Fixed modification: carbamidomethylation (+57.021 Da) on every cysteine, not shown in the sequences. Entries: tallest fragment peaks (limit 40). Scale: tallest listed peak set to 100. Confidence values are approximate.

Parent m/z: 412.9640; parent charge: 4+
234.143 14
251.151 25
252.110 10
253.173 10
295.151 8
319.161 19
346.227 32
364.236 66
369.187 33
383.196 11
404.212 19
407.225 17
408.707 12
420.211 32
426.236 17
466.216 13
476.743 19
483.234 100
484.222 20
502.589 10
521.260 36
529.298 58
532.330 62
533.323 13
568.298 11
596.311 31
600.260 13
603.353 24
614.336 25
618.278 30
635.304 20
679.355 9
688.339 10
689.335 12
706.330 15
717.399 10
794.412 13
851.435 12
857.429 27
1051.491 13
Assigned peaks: y3 319.161, b3 369.187, precursor-NH3^4 408.707, y10^2 476.743, b4 483.234, y5 529.298, b5 596.311, b6-H2O 679.355, y14-H2O^2 689.335, y8 794.412, y9 851.435
Plausible peptides:
#1 RPDNLTTGAGHPIGDK - 0.99
Monoisotopic mass: 1647.8329 Da; Measured neutral mass: 1647.827 Da; Residues the ladder does not order: R1-D3, A9-H11, P12-I13, G14-K16

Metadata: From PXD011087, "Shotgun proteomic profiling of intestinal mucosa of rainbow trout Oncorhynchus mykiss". The sample under study is from Oncorhynchus mykiss. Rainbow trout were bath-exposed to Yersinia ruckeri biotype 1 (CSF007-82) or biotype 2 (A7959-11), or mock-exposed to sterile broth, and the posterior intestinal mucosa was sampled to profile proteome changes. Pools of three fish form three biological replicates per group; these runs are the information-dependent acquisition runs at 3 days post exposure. Sample conditions: material: posterior intestinal mucosa; treatment: Yersinia ruckeri biotype 2 (A7959-11) bath exposure; time: 3 days post exposure; extract: FASP tryptic digest. The digest was prepared with trypsin. These spectra were measured on TripleTOF 5600.